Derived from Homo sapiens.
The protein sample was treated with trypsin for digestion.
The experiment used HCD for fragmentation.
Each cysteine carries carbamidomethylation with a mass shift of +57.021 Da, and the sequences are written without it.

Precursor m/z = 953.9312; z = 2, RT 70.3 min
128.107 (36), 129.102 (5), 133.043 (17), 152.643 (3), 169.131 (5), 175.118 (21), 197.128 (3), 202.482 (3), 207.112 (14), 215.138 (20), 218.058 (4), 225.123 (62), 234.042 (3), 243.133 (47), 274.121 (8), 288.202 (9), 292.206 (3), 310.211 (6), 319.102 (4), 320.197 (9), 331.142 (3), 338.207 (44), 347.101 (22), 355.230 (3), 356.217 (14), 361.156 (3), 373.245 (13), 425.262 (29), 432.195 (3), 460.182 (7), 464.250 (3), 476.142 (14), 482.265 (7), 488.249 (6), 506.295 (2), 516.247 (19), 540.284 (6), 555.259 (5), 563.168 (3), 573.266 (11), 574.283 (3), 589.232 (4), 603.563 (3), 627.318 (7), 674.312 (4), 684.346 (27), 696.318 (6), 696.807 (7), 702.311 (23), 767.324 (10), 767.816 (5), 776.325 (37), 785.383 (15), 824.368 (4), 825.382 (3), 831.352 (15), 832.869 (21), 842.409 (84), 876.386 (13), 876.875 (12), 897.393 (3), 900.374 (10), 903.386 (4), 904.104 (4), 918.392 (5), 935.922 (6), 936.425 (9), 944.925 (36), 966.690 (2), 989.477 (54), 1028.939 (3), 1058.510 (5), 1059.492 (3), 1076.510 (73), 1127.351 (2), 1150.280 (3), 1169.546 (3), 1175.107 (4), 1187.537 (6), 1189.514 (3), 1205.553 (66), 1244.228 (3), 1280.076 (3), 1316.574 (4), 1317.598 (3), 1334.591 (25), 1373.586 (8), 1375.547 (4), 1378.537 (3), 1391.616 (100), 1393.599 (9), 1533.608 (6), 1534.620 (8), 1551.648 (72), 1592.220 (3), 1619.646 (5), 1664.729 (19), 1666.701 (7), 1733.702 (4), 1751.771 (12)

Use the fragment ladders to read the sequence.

The precursor ion (m/z 953.9312, charge 2+) has a neutral mass of 1905.848 Da.

y series from the C-terminal end, starting value H2O + H+ (19.018):
y1 175.118: +156.100 = R
y2 288.202: +113.084 = L/I
y3 425.262: +137.060 = H
y4 540.284: +115.022 = D
y5 627.318: +87.034 = S
y6 684.346: +57.028 = G
y7 785.383: +101.037 = T
y8 842.409: +57.026 = G
y9 989.477: +147.068 = F
y10 1076.510: +87.033 = S
y11 1205.553: +129.043 = E
y12 1334.591: +129.038 = E
y13 1391.616: +57.025 = G
y14 1551.648: +160.032 = C(+57.02)
y15 1664.729: +113.081 = L/I
y16 1751.771: +87.042 = S
Last y ion to whole peptide (MH+): 155.08 = L/I with the terminal +42.01

The b ions, taken from the N-terminus, build up from a proton (1.007):
b2 243.133: +242.126 = possibly E + L/I, or K + N
b3 356.217: +113.084 = L/I
b4 516.247: +160.030 = C(+57.02)
b5 573.266: +57.019 = G
b6 702.311: +129.045 = E
b7 831.352: +129.041 = E
b8 918.392: +87.040 = S

Match: (ac)-LSLCGEESFGTGSDHIR, calculated mass 1905.853 Da. The steps do not tell L from I, so the letters chosen there are not shown by the ladders.

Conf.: 0.99
Assigned peaks: a_1 = 128.107, imm(C(cam)) = 133.043, y_1 = 175.118, a_2 = 215.138, int. CG = 218.058, b_2-H2O = 225.123, b_2 = 243.133, int. LC = 274.121, y_2 = 288.202, int. LCG = 331.142, b_3-H2O = 338.207, int. CGE = 347.101, b_3 = 356.217, y_3 = 425.262, int. LCGE = 460.182, int. CGEE = 476.142, a_4 = 488.249, b_4 = 516.247, y_4 = 540.284, b_5-H2O = 555.259, b_5 = 573.266, y_5 = 627.318, a_6 = 674.312, y_6 = 684.346, y_13++ = 696.318, b_6 = 702.311, y_14-H2O++ = 767.324, y_14-NH3++ = 767.816, y_14++ = 776.325, y_7 = 785.383, y_8-NH3 = 825.382, b_7 = 831.352, y_15++ = 832.869, y_8 = 842.409, y_16++ = 876.386, b_8-H2O = 900.374, b_8 = 918.392, parent-H2O++ = 944.925, y_9 = 989.477, y_10-NH3 = 1059.492, y_10 = 1076.510, y_11-H2O = 1187.537, y_11 = 1205.553, y_12-H2O = 1316.574, y_12 = 1334.591, y_13 = 1391.616, y_14-NH3 = 1534.620, y_14 = 1551.648, b_15 = 1619.646, y_15 = 1664.729, y_16 = 1751.771